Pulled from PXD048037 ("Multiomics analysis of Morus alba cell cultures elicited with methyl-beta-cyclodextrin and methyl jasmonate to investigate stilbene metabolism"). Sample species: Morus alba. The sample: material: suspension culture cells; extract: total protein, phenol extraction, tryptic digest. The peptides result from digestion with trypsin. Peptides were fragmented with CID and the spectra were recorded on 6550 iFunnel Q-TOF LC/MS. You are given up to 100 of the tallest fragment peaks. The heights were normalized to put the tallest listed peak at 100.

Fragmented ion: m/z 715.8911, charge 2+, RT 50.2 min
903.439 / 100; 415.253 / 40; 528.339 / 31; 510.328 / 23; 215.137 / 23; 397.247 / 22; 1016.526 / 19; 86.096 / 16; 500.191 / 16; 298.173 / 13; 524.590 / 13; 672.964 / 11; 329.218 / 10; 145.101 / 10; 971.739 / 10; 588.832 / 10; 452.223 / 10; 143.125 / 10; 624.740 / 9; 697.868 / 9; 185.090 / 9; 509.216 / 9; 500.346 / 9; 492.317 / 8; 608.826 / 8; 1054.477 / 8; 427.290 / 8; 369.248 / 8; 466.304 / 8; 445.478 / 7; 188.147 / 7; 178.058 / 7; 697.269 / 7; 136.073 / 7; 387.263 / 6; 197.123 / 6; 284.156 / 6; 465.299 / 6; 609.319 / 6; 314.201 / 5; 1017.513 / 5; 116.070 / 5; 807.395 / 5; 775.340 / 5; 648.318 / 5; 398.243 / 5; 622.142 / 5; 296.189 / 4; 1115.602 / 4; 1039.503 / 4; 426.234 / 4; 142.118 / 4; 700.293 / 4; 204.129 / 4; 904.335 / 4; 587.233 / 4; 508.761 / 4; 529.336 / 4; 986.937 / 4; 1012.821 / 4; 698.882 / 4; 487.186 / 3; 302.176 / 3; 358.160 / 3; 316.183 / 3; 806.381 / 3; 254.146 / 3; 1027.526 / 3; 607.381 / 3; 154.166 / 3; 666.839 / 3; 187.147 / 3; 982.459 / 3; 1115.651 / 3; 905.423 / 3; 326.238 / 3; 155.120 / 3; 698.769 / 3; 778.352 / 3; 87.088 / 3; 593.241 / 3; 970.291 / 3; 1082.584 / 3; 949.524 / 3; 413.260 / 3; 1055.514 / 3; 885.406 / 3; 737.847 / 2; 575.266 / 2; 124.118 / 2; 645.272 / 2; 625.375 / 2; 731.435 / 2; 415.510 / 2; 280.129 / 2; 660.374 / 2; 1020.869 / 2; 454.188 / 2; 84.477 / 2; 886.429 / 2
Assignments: 648.318 is y_6, 806.381 is y_8, 903.439 is y_9, 452.223 is y_9^2, 1016.526 is y_10, 508.761 is y_10^2, 1115.602 is y_11, 608.826 is y_12^2, 215.137 is b_2, 316.183 is b_3, 415.253 is b_4, 528.339 is b_5, 1027.526 is b_10, 886.429 is y_9-17, 298.173 is b_3-18, 397.247 is b_4-18, 510.328 is b_5-18, 607.381 is b_6-18, 187.147 is a_2, 500.346 is a_5, 587.233 is internal PGTDES, 86.096 is immonium L/I
What it could be:
1. ITTVIPGTDESIGK (99%)
Mods: none; Molecular formula: C62H107N15O23; Matched intensity: 47%; Backbone bonds with an ion: 7 of 13; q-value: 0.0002; Neutral mass: 1429.768 Da; Residues whose order the peaks leave open: I1-T2, G7-T8, D9-E10, S11-K14